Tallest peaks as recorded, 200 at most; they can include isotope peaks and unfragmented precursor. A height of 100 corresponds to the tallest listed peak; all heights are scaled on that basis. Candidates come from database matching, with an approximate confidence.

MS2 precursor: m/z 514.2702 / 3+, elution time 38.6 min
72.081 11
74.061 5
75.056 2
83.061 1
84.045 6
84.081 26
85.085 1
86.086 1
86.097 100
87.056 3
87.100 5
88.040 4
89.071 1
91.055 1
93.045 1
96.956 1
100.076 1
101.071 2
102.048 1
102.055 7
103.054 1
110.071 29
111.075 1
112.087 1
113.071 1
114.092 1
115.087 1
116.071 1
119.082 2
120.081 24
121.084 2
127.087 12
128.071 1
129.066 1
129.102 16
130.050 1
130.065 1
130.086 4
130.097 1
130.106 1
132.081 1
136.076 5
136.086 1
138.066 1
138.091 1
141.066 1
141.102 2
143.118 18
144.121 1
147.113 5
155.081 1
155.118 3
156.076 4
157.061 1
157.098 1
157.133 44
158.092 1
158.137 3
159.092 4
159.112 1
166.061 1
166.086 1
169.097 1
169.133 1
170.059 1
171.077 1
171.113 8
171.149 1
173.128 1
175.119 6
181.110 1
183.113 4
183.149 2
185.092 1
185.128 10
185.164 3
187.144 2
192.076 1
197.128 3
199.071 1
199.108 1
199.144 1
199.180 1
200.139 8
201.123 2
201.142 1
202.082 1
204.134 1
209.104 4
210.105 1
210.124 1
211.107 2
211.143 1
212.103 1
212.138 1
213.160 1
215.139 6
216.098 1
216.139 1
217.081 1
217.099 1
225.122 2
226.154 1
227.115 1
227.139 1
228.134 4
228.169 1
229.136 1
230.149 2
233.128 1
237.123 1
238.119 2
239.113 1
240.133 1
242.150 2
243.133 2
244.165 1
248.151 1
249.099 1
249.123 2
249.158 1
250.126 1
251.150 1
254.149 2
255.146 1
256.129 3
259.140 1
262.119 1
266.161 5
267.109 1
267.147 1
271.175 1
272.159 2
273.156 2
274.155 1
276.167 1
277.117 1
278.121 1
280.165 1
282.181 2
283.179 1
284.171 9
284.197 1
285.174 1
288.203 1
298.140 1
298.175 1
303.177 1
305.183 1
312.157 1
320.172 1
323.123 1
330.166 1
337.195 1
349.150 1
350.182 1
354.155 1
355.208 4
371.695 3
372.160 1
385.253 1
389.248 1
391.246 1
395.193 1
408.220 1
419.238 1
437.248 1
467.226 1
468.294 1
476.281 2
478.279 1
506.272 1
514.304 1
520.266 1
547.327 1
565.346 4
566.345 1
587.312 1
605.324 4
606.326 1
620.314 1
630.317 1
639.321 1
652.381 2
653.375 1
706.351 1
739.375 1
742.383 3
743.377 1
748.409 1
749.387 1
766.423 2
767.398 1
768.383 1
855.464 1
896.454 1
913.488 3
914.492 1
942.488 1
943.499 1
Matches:
1. NLELESLHESLTR | 90%
Elemental formula: C65H109N19O24
Mass error: -0.3 ppm
Share of listed intensity explained: 34%
Neutral mass: 1539.789 Da
Order taken from the database: N1-L2, E3-S6
Ion assignments:
74.061: T immonium
84.045: E-H2O immonium
86.097: L/I immonium
87.056: a1
87.100: L/I immonium isotope
102.055: E immonium
110.071: H immonium
111.075: H immonium isotope
112.087: R-NH3 immonium
158.092: y1-NH3
175.119: y1
200.139: a2
201.142: a2 isotope
210.124: b2-H2O
211.107: b2-NH3
228.134: b2
229.136: b2 isotope
259.140: y2-NH3
276.167: y2
312.157: internal LES-H2O
330.166: internal LES
371.695: y6++
389.248: y3
467.226: internal ESLH
476.281: y4
587.312: y5-H2O
605.324: y5
606.326: y5 isotope
742.383: y6
855.464: y7

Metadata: Enzymatic digestion was performed using trypsin. Fragmentation by HCD.